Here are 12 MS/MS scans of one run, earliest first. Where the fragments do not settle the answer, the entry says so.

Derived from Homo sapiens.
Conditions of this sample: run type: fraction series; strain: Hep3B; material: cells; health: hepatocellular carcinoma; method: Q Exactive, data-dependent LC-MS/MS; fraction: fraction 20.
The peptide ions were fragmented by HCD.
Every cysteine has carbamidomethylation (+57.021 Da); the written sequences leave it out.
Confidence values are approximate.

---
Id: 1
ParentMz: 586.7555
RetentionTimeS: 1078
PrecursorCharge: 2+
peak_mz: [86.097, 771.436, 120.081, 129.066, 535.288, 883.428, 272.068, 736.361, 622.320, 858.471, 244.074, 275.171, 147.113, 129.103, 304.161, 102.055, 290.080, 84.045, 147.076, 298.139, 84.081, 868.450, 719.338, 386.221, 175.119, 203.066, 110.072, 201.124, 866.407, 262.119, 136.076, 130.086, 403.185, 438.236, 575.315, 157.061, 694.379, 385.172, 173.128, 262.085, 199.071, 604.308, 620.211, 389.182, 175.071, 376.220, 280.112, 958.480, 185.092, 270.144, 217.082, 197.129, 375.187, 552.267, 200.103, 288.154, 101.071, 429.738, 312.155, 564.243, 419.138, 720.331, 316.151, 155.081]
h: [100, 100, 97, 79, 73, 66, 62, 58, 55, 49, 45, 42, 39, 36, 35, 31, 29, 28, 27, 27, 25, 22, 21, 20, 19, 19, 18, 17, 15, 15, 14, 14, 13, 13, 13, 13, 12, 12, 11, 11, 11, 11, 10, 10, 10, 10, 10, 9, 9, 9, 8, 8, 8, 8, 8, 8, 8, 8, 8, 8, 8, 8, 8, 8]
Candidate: ECFNSPYGAK
Est. probability: 99%
Monoisotopic mass: 1171.4968 Da; Share of listed intensity explained: 56%; Organism: Homo sapiens
Peak annotations:
147.113	y1
275.171	y3
438.236	y4
535.288	y5
622.320	y6
736.361	y7
883.428	y8
290.080	b2
129.103	y1-H2O
130.086	y1-NH3
201.124	y2-NH3
604.308	y6-H2O
719.338	y7-NH3
866.407	y8-NH3
272.068	b2-H2O
419.138	b3-H2O
620.211	b5-H2O
102.055	a1
262.085	a2
101.071	internal GA-CO
129.066	internal GA
185.092	internal SP
262.119	internal FN
389.182	internal PYGA
84.045	immonium E-H2O
84.081	immonium K-NH3
120.081	immonium F
136.076	immonium Y

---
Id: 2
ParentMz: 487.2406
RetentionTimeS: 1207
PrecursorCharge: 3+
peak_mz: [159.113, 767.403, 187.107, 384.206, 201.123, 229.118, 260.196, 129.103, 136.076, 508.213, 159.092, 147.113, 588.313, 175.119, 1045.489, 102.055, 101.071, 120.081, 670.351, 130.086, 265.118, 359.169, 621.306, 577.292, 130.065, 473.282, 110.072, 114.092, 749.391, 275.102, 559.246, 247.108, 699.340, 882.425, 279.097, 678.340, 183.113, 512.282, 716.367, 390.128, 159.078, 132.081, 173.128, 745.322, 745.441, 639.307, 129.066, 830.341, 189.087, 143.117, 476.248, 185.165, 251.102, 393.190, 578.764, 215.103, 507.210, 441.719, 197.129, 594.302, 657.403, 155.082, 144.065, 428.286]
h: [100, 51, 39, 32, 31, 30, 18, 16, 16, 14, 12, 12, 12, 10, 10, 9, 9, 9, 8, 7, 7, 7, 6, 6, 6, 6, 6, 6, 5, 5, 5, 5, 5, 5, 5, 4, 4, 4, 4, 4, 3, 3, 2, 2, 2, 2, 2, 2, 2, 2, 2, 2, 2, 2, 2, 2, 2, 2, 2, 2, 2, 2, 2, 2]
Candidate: SVVEYDPGTHDLK
Est. probability: 99%
Monoisotopic mass: 1458.6991 Da; Share of listed intensity explained: 72%; Organism: Homo sapiens
Peak annotations:
147.113	y1
260.196	y2
512.282	y4
670.351	y6
767.403	y7
384.206	y7 2+
882.425	y8
441.719	y8 2+
1045.489	y9
187.107	b2
129.103	y1-H2O
130.086	y1-NH3
749.391	y7-H2O
578.764	y10-H2O 2+
159.113	a2
155.082	internal PG
159.078	internal GT
201.123	internal VE-CO
229.118	internal VE
251.102	internal YD-CO
279.097	internal YD
393.190	internal PGTH
507.210	internal VEYD
508.213	internal PGTHD
102.055	immonium E
110.072	immonium H
136.076	immonium Y

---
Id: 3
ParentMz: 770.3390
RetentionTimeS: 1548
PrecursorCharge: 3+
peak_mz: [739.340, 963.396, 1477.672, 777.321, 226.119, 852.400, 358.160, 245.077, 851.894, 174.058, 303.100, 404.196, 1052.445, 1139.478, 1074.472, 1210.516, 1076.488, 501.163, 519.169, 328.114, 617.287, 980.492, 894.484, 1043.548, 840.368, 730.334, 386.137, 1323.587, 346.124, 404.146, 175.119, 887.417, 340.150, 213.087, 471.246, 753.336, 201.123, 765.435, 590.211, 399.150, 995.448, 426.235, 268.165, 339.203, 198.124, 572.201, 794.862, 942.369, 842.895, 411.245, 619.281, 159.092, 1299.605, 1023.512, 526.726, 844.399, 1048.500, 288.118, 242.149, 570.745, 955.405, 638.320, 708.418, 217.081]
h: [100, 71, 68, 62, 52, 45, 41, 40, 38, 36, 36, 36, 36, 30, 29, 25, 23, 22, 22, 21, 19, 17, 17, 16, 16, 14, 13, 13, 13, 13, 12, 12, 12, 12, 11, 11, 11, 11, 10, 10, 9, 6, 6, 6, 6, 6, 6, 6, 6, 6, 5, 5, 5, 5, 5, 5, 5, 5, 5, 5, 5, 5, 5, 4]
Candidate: (+43.01)-M(+15.99)ETDAPQPGLASPDSPHDPCK
Est. probability: 90%
Monoisotopic mass: 2307.9736 Da; Share of listed intensity explained: 42%; Organism: Homo sapiens
Peak annotations:
404.196	y3
753.336	y6
840.368	y7
1052.445	y9
526.726	y9 2+
1139.478	y10
1210.516	y11
1477.672	y14
739.340	y14 2+
851.894	y16 2+
887.417	y17 2+
995.448	y19 2+
730.334	y14-H2O 2+
794.862	y15-NH3 2+
842.895	y16-H2O 2+
242.149	internal GLA
268.165	internal PGL
288.118	internal TDA
328.114	internal ETD-H2O
339.203	internal PGLA
346.124	internal ETD
426.235	internal PGLAS
852.400	y16 2+ iso1

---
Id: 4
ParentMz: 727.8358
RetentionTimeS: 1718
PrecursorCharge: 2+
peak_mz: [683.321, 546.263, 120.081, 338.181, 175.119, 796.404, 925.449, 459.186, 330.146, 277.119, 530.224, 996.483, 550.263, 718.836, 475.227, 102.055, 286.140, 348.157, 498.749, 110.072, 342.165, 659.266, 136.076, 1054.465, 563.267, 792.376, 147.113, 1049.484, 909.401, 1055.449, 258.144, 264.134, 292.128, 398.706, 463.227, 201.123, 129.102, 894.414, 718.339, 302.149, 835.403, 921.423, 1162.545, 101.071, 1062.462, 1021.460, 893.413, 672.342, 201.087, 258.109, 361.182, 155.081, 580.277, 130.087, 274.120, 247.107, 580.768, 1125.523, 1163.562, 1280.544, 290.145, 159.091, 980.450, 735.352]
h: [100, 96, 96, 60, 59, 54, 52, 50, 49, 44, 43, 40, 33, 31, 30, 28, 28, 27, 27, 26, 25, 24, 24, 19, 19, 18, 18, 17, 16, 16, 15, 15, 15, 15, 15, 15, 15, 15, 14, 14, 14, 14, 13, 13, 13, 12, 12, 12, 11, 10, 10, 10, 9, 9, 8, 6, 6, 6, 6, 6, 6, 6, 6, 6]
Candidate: (-17.03)-QAFEAELHANADR
Est. probability: 99%
Monoisotopic mass: 1453.6586 Da; Share of listed intensity explained: 68%; Organism: Homo sapiens
Peak annotations:
175.119	y1
290.145	y2
361.182	y3
475.227	y4
546.263	y5
683.321	y6
342.165	y6 2+
796.404	y7
398.706	y7 2+
925.449	y8
463.227	y8 2+
996.483	y9
498.749	y9 2+
1125.523	y10
563.267	y10 2+
330.146	b3
459.186	b4
530.224	b5
659.266	b6
909.401	b8
980.450	b9
1280.544	b12
155.081	a2
302.149	a3
718.836	precursor-H2O 2+
201.087	internal EA
277.119	internal FE
348.157	internal AFE
101.071	immonium Q
102.055	immonium E
110.072	immonium H
120.081	immonium F
Probable co-eluting peptide: DGLLCTGSDDLSAK, charge 2, m/z 726.34; its peaks: y1 147.113, b3 286.140, y7 735.352, y8 792.376, y9 893.413

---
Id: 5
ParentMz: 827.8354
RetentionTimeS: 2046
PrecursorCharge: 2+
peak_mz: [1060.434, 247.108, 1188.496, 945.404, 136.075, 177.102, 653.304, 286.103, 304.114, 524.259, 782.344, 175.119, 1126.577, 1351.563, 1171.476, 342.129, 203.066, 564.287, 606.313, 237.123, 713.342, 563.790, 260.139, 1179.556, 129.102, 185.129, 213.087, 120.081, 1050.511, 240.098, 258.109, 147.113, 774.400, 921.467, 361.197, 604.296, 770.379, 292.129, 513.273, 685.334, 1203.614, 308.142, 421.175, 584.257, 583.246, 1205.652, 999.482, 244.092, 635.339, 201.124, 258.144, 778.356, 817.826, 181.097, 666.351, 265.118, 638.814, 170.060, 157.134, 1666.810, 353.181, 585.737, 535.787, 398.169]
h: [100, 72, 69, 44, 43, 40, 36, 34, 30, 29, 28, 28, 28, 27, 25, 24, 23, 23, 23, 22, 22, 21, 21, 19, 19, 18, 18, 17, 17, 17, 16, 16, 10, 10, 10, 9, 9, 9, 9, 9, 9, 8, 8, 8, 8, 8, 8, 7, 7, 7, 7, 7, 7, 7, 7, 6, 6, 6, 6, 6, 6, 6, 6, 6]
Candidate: SDTYQDYEEYWR
Est. probability: 99%
Monoisotopic mass: 1653.6583 Da; Share of listed intensity explained: 53%; Organism: Homo sapiens
Peak annotations:
175.119	y1
361.197	y2
524.259	y3
653.304	y4
782.344	y5
945.404	y6
1060.434	y7
1188.496	y8
1351.563	y9
203.066	b2
304.114	b3
1171.476	y8-NH3
286.103	b3-H2O
237.123	internal TY-CO
244.092	internal QD
247.108	internal TY-H2O
265.118	internal TY
292.129	internal YQ
136.075	immonium Y

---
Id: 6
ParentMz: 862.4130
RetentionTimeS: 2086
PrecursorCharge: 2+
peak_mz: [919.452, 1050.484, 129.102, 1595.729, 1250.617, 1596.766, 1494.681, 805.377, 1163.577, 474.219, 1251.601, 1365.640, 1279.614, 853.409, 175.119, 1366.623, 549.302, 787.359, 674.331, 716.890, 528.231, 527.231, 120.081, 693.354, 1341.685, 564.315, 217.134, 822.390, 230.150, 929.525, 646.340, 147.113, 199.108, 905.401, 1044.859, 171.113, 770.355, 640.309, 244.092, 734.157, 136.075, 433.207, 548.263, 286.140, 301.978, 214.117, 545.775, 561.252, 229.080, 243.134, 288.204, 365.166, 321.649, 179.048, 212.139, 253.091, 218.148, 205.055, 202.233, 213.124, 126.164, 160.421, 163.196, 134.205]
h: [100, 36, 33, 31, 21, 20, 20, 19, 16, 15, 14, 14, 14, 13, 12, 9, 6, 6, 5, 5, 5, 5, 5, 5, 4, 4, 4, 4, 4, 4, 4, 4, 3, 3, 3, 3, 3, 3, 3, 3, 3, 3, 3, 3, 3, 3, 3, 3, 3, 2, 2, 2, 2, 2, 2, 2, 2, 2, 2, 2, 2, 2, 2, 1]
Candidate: KTEDSLMPEEEFLR
Est. probability: 99%
Monoisotopic mass: 1722.8135 Da; Share of listed intensity explained: 63%; Organism: Homo sapiens
Peak annotations:
175.119	y1
288.204	y2
564.315	y4
693.354	y5
822.390	y6
919.452	y7
1050.484	y8
1163.577	y9
1250.617	y10
1365.640	y11
1494.681	y12
1595.729	y13
230.150	b2
474.219	b4
561.252	b5
674.331	b6
805.377	b7
212.139	b2-H2O
213.124	b2-NH3
787.359	b7-H2O
646.340	a6
853.409	precursor-H2O 2+
120.081	immonium F

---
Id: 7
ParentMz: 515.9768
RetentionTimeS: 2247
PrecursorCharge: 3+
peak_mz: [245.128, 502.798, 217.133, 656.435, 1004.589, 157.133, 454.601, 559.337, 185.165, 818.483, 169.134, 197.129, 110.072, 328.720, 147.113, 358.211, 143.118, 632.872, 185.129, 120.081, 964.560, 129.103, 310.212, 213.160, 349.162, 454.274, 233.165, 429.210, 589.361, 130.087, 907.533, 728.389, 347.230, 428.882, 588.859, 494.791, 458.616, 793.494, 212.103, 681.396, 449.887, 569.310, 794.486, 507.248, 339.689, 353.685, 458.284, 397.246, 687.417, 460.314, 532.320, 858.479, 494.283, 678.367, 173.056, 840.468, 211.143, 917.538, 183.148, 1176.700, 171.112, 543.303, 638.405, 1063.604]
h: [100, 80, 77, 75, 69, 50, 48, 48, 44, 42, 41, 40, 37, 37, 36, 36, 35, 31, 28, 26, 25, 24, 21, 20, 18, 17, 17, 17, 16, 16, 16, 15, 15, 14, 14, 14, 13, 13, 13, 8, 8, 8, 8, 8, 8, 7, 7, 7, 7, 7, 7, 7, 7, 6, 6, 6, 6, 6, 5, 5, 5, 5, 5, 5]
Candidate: LAPFLPNHPVISLK
Est. probability: 99%
Monoisotopic mass: 1544.9079 Da; Share of listed intensity explained: 77%; Organism: Homo sapiens
Peak annotations:
147.113	y1
347.230	y3
460.314	y4
656.435	y6
328.720	y6 2+
793.494	y7
397.246	y7 2+
907.533	y8
454.274	y8 2+
1004.589	y9
502.798	y9 2+
559.337	y10 2+
632.872	y11 2+
681.396	y12 2+
454.601	y12 3+
185.129	b2
494.283	b9 2+
129.103	y1-H2O
130.087	y1-NH3
157.133	a2
169.134	internal PV-CO
183.148	internal LP-CO
185.165	internal VI-CO
197.129	internal PV
211.143	internal LP
212.103	internal PN
213.160	internal VI
217.133	internal PF-CO
245.128	internal PF
310.212	internal PVI
349.162	internal PNH
358.211	internal PFL
569.310	internal PFLPN
110.072	immonium H
120.081	immonium F

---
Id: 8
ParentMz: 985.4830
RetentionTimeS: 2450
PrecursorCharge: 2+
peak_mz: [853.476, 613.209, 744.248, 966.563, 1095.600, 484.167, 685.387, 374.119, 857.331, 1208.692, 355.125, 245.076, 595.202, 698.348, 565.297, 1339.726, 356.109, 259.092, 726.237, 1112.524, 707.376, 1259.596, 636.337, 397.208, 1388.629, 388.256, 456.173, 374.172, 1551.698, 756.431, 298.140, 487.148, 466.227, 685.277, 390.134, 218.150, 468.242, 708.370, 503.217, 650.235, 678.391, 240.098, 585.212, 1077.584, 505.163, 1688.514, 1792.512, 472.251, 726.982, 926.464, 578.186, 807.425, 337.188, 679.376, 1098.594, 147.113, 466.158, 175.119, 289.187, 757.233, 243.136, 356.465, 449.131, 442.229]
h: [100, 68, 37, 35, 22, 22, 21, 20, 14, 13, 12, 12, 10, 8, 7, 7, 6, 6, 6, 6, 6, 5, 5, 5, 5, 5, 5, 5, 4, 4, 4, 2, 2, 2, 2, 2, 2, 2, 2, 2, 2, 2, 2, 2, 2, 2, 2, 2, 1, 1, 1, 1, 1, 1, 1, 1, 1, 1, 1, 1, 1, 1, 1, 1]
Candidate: QQDEEMLELPAPAEVAAK via the M+1 peak
Est. probability: 65%
Other candidates: Q(+0.98)QDEEMLELPAPAEVAAK [25%]
A deamidated peptide is hard to tell from a heavier isotope of the unmodified one.
Organism: Homo sapiens
Peak annotations (top candidate):
147.113	y1
218.150	y2
289.187	y3
388.256	y4
685.387	y7
756.431	y8
853.476	y9
966.563	y10
1095.600	y11
1208.692	y12
1339.726	y13
1077.584	y11-H2O
240.098	b2-NH3
355.125	b3-NH3
484.167	b4-NH3
613.209	b5-NH3
744.248	b6-NH3
857.331	b7-NH3
243.136	internal LE
245.076	internal DE
259.092	internal EE
298.140	internal PAE
337.188	internal PAPA
356.109	internal DEE-H2O
374.119	internal DEE
374.172	internal EML
390.134	internal EEM
397.208	internal PAEV
466.227	internal PAPAE
468.242	internal PAEVA
503.217	internal EEML
505.163	internal DEEM
565.297	internal PAPAEV
Probable co-eluting peptide: DGTFYEFGEDIPEAPER, charge 2, m/z 986.43; its peaks: y1 175.119, y4 472.251, y6 698.348, y8 926.464, y10 1112.524, y11 1259.596, y12 1388.629, y13 1551.698

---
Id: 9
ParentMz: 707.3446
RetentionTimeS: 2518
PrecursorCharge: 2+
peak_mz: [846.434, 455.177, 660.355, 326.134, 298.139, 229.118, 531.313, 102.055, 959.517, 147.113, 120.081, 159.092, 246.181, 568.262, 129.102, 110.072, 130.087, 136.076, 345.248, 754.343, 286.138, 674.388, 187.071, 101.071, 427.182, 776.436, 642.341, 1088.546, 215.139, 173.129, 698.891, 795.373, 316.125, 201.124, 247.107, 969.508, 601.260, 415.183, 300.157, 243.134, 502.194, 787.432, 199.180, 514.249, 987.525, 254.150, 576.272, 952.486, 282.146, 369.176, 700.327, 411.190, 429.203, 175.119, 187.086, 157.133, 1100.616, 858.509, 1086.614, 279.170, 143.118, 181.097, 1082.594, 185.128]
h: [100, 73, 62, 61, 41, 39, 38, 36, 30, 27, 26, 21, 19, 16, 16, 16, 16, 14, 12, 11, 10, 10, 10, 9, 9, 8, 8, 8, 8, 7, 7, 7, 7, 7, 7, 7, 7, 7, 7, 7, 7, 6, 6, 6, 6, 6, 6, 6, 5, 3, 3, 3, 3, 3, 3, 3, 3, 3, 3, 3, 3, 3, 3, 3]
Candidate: (-17.03)-QDVELWEGEVVK
Est. probability: 90%
Monoisotopic mass: 1412.6824 Da; Share of listed intensity explained: 75%; Organism: Homo sapiens
Peak annotations:
147.113	y1
246.181	y2
345.248	y3
531.313	y5
660.355	y6
846.434	y7
959.517	y8
326.134	b3
455.177	b4
568.262	b5
754.343	b6
129.102	y1-H2O
130.087	y1-NH3
642.341	y6-H2O
298.139	a3
427.182	a4
187.071	internal EG
201.124	internal VE-CO
215.139	internal EL-CO
229.118	internal VE
243.134	internal EL
286.138	internal GEV
415.183	internal EGEV
502.194	internal WEGE
101.071	immonium Q
102.055	immonium E
159.092	immonium W

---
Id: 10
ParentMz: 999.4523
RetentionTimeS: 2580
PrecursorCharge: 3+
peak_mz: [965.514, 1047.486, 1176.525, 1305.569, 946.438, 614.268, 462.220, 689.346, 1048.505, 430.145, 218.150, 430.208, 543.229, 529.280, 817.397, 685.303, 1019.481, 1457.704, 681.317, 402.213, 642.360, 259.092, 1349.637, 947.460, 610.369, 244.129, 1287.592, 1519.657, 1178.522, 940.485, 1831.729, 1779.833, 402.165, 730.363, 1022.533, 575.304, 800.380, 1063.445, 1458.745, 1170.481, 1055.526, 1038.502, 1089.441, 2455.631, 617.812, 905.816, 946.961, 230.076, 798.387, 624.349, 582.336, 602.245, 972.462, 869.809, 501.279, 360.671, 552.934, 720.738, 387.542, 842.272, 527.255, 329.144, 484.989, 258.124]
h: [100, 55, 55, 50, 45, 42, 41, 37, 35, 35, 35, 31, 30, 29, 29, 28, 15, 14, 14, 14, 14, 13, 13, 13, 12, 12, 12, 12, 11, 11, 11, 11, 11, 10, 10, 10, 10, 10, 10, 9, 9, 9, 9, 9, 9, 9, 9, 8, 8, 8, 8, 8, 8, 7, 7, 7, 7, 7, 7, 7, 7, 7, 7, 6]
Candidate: TAAWVLNNGQYEEDVEETEQNLDEAK via the M+1 peak
Est. probability: 90%
Monoisotopic mass: 2994.3367 Da; Share of listed intensity explained: 48%; Organism: Homo sapiens
Peak annotations:
218.150	y2
462.220	y4
575.304	y5
689.346	y6
817.397	y7
946.438	y8
1047.486	y9
1176.525	y10
1305.569	y11
1519.657	y13
1063.445	y18 2+
244.129	b3
430.208	b4
529.280	b5
642.360	b6
1055.526	b10
800.380	y7-NH3
1287.592	y11-H2O
624.349	b6-H2O
1038.502	b10-NH3
402.213	a4
501.279	a5
258.124	internal AW
259.092	internal EE

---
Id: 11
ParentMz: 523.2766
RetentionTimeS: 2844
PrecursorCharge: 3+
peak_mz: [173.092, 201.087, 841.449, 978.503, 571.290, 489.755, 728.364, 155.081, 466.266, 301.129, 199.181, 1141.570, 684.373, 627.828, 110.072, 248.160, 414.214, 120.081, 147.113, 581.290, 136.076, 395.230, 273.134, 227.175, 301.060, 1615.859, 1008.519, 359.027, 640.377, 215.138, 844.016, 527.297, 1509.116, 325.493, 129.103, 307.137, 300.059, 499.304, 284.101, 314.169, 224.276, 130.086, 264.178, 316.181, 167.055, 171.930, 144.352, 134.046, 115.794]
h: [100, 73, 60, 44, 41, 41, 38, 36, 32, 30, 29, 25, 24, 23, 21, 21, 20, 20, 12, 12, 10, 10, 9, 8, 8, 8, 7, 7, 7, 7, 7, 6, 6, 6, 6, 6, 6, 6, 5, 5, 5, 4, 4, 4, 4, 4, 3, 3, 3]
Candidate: AEIIYHLFDAFTK
Est. probability: 99%
Monoisotopic mass: 1566.8082 Da; Share of listed intensity explained: 83%; Organism: Homo sapiens
Peak annotations:
147.113	y1
248.160	y2
395.230	y3
466.266	y4
581.290	y5
728.364	y6
841.449	y7
978.503	y8
489.755	y8 2+
1141.570	y9
571.290	y9 2+
627.828	y10 2+
684.373	y11 2+
201.087	b2
314.169	b3
129.103	y1-H2O
130.086	y1-NH3
173.092	a2
199.181	internal II-CO
227.175	internal II
273.134	internal YH-CO
301.129	internal YH
414.214	internal IYH
527.297	internal IIYH
110.072	immonium H
120.081	immonium F
136.076	immonium Y

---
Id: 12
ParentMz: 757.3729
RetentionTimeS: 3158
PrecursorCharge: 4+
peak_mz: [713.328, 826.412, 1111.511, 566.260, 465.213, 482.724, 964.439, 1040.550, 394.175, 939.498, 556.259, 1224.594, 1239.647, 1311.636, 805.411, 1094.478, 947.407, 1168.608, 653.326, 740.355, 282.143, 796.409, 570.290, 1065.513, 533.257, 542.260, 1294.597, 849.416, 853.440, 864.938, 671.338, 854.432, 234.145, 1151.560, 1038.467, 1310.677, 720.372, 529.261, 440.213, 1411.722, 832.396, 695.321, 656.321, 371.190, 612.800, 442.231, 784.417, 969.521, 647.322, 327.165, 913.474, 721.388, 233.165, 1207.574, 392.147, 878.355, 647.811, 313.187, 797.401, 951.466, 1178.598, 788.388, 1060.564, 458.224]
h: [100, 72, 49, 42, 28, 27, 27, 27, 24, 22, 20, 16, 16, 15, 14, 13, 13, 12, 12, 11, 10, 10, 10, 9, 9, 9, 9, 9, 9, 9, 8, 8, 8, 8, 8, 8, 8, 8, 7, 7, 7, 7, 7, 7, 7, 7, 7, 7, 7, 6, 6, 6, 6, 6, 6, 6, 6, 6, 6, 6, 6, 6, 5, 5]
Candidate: (+42.01)-M(+15.99)KFDVFEDFISPTTAAQTLLFTACSK
Est. probability: 90%
Monoisotopic mass: 3025.4453 Da; Share of listed intensity explained: 49%; Organism: Homo sapiens
Peak annotations:
234.145	y2
394.175	y3
566.260	y5
713.328	y6
826.412	y7
939.498	y8
1040.550	y9
1168.608	y10
1239.647	y11
1310.677	y12
1411.722	y13
805.411	y15 2+
465.213	b3
695.321	y6-H2O
647.322	y12-NH3 2+
796.409	y15-H2O 2+
371.190	internal PTTA
392.147	internal FED
442.231	internal PTTAA
570.290	internal PTTAAQ